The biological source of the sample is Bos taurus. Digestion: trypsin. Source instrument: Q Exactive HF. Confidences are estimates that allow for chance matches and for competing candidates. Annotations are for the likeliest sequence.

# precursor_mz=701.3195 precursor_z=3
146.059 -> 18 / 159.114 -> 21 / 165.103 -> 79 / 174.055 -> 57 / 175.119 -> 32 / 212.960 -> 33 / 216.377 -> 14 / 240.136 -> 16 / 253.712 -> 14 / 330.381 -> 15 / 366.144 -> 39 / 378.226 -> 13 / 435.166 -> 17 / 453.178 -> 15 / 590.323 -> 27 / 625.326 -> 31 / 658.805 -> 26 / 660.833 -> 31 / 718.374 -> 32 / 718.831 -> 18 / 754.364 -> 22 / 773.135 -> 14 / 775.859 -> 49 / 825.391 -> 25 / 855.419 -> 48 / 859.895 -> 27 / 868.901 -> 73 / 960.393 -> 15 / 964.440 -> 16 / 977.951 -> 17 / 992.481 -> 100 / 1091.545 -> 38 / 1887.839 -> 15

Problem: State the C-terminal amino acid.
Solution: R = arginine.

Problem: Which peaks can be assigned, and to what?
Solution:
y1 +R	175.119
y5	625.326
y6 +E	754.364
y7 +T	855.419
y8 +H	992.481
y9 +V	1091.545
y11^2 +TQ	660.833
y13^2 +DD	775.859
y14^2 +V	825.391
y15^2 +S	868.901
y16^2 +W[Dioxidation]	977.951
b2 +FW[Dioxidation]	366.144
b3 +S	453.178
y15-H2O^2	859.895
b3-H2O	435.166

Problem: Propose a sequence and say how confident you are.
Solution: FW[Dioxidation]SVDDTQVHTEYSSLR
Estimated probability: 0.90
Alternative assignments: -

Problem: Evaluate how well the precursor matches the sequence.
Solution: The deviation from the calculated m/z of 701.3202 is -1.0 ppm.

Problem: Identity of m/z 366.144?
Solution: Peak at m/z 366.144, assigned b2: the first 2 residues (FW), charge 1+.